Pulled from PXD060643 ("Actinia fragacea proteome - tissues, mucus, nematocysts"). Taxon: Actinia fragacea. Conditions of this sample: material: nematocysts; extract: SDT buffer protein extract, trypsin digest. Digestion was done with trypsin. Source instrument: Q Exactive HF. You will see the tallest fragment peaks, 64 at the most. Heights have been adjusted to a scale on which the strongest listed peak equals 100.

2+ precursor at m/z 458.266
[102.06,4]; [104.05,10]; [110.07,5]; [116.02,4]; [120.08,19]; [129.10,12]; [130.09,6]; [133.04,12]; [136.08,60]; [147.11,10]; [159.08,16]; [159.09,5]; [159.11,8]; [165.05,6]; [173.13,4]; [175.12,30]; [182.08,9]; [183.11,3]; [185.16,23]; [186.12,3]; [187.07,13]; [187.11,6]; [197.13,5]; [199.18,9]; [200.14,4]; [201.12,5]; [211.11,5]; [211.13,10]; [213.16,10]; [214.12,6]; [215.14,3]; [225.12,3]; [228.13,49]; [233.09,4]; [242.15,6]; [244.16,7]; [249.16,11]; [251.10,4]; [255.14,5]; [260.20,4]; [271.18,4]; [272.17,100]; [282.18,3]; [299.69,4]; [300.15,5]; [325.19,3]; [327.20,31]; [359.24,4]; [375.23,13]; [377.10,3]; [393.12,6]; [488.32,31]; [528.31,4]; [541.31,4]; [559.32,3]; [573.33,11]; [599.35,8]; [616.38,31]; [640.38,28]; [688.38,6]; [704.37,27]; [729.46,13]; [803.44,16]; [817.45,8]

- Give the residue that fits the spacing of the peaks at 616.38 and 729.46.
  The gap comes to 113.08. The residue that fits is leucine or isoleucine (L/I), residue mass 113.08.

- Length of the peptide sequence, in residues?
  Its length is 8 residues.

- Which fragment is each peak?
  - y(1) +R, 175.12
- y(3) +SI, 375.23
- y(4) +L, 488.32
- y(5) +Q, 616.38
- y(6) +L, 729.46
- b(2) +DA, 187.07
- b(3) +L, 300.15
- y(2)-NH3, 271.18
- y(5)-NH3, 599.35
- y(5)-H2O^2+, 299.69
- a(2), 159.08

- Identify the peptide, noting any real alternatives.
  - DALQLSIR (0.99)